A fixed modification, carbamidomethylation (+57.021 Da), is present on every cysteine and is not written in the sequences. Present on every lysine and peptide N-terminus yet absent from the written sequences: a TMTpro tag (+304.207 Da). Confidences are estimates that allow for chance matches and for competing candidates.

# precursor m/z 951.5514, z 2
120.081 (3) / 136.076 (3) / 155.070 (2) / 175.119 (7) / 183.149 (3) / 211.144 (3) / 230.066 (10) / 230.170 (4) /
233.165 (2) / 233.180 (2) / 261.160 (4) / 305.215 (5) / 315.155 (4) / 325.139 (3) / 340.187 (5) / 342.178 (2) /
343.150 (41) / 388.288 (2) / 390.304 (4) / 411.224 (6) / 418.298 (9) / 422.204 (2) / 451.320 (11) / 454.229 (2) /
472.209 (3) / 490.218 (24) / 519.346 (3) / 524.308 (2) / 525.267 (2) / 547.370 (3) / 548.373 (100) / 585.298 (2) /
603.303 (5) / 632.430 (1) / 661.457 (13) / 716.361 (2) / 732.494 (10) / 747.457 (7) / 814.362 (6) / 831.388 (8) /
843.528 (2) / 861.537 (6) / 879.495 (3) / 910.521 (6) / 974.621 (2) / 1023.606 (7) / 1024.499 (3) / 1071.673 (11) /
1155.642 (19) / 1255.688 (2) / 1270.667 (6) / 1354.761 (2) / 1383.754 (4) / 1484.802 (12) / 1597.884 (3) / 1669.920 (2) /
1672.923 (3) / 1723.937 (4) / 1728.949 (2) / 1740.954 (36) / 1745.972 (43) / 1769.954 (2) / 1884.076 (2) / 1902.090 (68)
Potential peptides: {"LTIDYLYSVILER": "99%"}
Mass error: +2.5 ppm; Protein match: Ubiquitin carboxyl-terminal hydrolase (USP4, A0A9F2KWG7); Stretches of unproven order: Y7-E12
Annotated peaks:
Y immonium	136.08
y1	175.12
tag ion	305.22
a1	390.30
b1	418.30
b2	519.35
b3	632.43
b4	747.46
y7	879.50
b5	910.52
b6	1023.61
y9	1155.64
b8-H2O	1255.69
y10	1270.67
b9-H2O	1354.76
y11	1383.75
y12	1484.80
precursor	1902.09

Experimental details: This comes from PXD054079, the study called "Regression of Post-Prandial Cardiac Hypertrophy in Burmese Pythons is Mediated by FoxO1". Taxonomy: Python bivittatus. Experimental condition: material: heart ventricle tissue; mixed: pooled feeding timepoints (TMT multiplex). Digest: trypsin. Instrument used: Q Exactive HF-X. Charge deconvolution was applied to those fragments whose charge was readable.